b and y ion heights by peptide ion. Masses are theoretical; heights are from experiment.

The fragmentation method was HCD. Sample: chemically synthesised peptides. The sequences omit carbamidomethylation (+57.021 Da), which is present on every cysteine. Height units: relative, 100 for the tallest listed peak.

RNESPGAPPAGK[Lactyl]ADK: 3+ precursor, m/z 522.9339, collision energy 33
147.113=6 (y1)
262.140=4 (y2)
321.154=3 (b6²⁺)
333.177=3 (y3)
356.672=5 (b7²⁺)
379.706=37 (y7²⁺)
400.194=4 (b3)
405.199=7 (b8²⁺)
428.232=100 (y8²⁺)
487.226=12 (b4)
590.314=9 (y5)
641.300=61 (b6)
661.352=16 (y6)
712.337=95 (b7)
758.404=84 (y7)
855.457=37 (y8)

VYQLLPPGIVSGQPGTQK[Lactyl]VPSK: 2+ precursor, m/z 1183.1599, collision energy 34
147.113=9 (y1)
263.139=10 (b2)
331.198=46 (y3)
391.198=100 (b3)
504.282=29 (b4)
874.981=44 (y17²⁺)
1013.563=39 (y9)
1748.954=41 (y17)

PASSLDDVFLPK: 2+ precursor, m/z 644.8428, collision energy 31
147.113=45 (y1)
169.097=68 (b2)
244.166=100 (y2)
256.129=32 (b3)
343.161=26 (b4)
357.250=10 (y3)
417.224=17 (y7²⁺)
456.245=9 (b5)
504.318=8 (y4)
571.272=12 (b6)
603.386=3 (y5)
686.299=20 (b7)
718.413=5 (y6)
785.368=16 (b8)
833.440=15 (y7)
932.436=9 (b9)
946.524=5 (y8)
1033.556=11 (y9)
1045.520=2 (b10)
1120.589=38 (y10)
1191.626=16 (y11)

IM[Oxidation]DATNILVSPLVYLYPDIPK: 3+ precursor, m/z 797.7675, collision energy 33
147.113=10 (y1)
244.166=88 (y2)
261.127=8 (b2)
357.250=17 (y3)
376.154=28 (b3)
447.191=11 (b4)
472.277=3 (y4)
548.238=4 (b5)
569.329=86 (y5)
659.376=5 (y11²⁺)
662.281=57 (b6)
732.393=55 (y6)
775.365=100 (b7)
845.477=35 (y7)
888.450=22 (b8)
987.518=10 (b9)
1008.540=66 (y8)
1074.550=10 (b10)
1107.609=31 (y9)
1220.693=10 (y10)
1284.687=3 (b12)
1317.745=32 (y11)
1404.777=19 (y12)
1503.846=6 (y13)

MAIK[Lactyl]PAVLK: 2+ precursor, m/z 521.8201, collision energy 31
147.113=36 (y1)
203.085=61 (b2)
260.197=14 (y2)
316.169=10 (b3)
342.691=2 (b6²⁺)
359.265=5 (y3)
364.239=9 (y6²⁺)
420.781=18 (y7²⁺)
430.302=1 (y4)
456.300=15 (y8²⁺)
516.285=8 (b4)
527.355=100 (y5)
613.338=1 (b5)
684.375=2 (b6)
727.471=57 (y6)
840.555=36 (y7)
911.592=23 (y8)

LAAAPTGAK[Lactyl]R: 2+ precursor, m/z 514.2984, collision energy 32
175.119=17 (y1)
185.128=46 (b2)
256.166=53 (b3)
327.203=13 (b4)
351.201=35 (y6²⁺)
375.235=1 (y2)
386.719=7 (y7²⁺)
446.272=3 (y3)
457.756=2 (y9²⁺)
503.294=9 (y4)
525.303=1 (b6)
604.341=11 (y5)
701.394=100 (y6)
772.431=13 (y7)
843.468=25 (y8)
914.505=7 (y9)

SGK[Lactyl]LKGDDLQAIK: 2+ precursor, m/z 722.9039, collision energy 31
145.061=2 (b2)
147.113=100 (y1)
260.197=13 (y2)
331.234=11 (y3)
345.177=53 (b3)
430.230=2 (y8²⁺)
437.219=9 (b8²⁺)
458.261=9 (b4)
493.761=7 (b9²⁺)
557.791=16 (b10²⁺)
572.377=14 (y5)
586.356=2 (b5)
593.309=9 (b11²⁺)
650.877=5 (y11²⁺)
679.388=2 (y12²⁺)
687.404=3 (y6)
758.404=2 (b7)
802.430=8 (y7)
859.452=18 (y8)
986.515=13 (b9)
987.547=20 (y9)
1114.574=7 (b10)
1185.611=12 (b11)
1298.695=4 (b12)

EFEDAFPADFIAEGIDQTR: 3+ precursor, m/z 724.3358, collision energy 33
175.119=17 (y1)
276.167=9 (y2)
277.118=10 (b2)
404.225=26 (y3)
519.252=27 (y4)
521.188=4 (b4)
592.225=10 (b5)
632.336=14 (y5)
689.358=79 (y6)
739.293=20 (b6)
818.400=55 (y7)
889.437=100 (y8)
1002.521=16 (y9)
1022.410=12 (b9)
1149.590=6 (y10)
1169.479=8 (b10)
1264.617=5 (y11)
1335.654=3 (y12)
1432.707=4 (y13)

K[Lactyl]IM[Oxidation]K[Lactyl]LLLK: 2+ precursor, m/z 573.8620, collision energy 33
147.113=39 (y1)
260.197=35 (y2)
314.207=30 (b2)
331.183=3 (b4²⁺)
373.281=23 (y3)
387.725=2 (b5²⁺)
417.262=2 (y6²⁺)
461.243=42 (b3)
473.804=5 (y7²⁺)
486.365=17 (y4)
661.359=22 (b4)
686.481=33 (y5)
774.443=28 (b5)
833.516=100 (y6)
887.527=13 (b6)
946.601=28 (y7)
1000.611=2 (b7)